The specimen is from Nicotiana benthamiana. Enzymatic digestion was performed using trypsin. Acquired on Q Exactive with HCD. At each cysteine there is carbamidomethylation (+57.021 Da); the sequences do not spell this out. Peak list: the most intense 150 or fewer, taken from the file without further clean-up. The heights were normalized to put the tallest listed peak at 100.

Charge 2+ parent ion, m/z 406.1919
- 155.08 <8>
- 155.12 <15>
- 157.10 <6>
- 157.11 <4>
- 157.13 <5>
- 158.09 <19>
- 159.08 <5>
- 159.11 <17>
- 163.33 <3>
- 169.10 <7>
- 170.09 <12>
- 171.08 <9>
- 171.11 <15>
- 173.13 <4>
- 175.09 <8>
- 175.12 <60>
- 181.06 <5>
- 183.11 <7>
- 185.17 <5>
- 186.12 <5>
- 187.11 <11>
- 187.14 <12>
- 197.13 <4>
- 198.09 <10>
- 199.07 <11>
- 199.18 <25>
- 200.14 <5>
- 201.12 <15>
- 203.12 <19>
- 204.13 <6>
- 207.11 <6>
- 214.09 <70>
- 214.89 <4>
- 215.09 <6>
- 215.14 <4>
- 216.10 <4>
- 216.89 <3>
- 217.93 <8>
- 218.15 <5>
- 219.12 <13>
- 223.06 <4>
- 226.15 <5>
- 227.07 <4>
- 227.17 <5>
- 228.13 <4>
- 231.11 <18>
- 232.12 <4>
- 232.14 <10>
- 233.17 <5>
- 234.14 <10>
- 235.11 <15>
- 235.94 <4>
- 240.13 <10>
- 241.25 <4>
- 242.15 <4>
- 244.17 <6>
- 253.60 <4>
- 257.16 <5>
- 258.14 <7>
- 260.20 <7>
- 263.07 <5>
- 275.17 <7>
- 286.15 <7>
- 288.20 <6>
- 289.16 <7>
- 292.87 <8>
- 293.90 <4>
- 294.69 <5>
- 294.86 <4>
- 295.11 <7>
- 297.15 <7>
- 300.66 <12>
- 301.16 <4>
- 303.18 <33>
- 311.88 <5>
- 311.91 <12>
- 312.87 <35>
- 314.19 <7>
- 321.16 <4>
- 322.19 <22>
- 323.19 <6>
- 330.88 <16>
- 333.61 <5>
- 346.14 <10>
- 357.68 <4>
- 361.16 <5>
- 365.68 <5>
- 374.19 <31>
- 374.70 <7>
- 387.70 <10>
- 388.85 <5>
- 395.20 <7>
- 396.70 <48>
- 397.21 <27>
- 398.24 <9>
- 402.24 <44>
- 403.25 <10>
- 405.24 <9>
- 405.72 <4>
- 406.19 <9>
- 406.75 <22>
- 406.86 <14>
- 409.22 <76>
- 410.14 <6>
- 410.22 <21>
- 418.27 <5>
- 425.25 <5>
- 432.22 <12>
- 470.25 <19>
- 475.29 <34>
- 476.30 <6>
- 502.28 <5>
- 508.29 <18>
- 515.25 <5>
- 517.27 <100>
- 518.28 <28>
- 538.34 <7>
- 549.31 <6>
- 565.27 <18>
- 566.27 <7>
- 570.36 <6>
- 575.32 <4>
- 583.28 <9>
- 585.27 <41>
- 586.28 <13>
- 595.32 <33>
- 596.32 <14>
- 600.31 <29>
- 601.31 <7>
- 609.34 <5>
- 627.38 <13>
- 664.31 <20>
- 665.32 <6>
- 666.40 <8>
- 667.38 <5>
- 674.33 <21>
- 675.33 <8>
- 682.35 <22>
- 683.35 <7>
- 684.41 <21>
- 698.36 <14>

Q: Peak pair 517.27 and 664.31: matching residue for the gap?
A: The observed gap, 147.04, agrees with the residue mass of methionine (M) with oxidation, 147.04.

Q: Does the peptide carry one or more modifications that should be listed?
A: Yes, as follows: oxidation on M2.

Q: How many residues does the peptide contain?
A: A total of 7 residues.

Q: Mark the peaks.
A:
  175.12 y1 +R
  232.14 y2 +G
  303.18 y3 +A
  402.24 y4 +V
  517.27 y5 +D
  664.31 y6 +M(ox)
  295.11 b2 +FM(ox)
  410.14 b3 +D
  157.11 y1-H2O
  158.09 y1-NH3
  286.15 y3-NH3
  600.31 y6-CH4SO
  231.11 b2-CH4SO
  346.14 b3-CH4SO
  374.19 precursor-CH4SO^2
  406.19 precursor^2
  228.13 int VAG
  232.12 b2-CH4SO isotope
  374.70 precursor-CH4SO^2 isotope
  403.25 y4 isotope
  518.28 y5 isotope
  601.31 y6-CH4SO isotope
  665.32 y6 isotope

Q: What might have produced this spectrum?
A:
- FM(ox)DVAGR (almost certain, 99%)
Another precursor seems to contribute: KGPAAIQK, 2+, precursor 406.75. Ions: b2 186.12, b5 425.25, b6 538.34, y6 627.38, b7 666.40, y7 684.41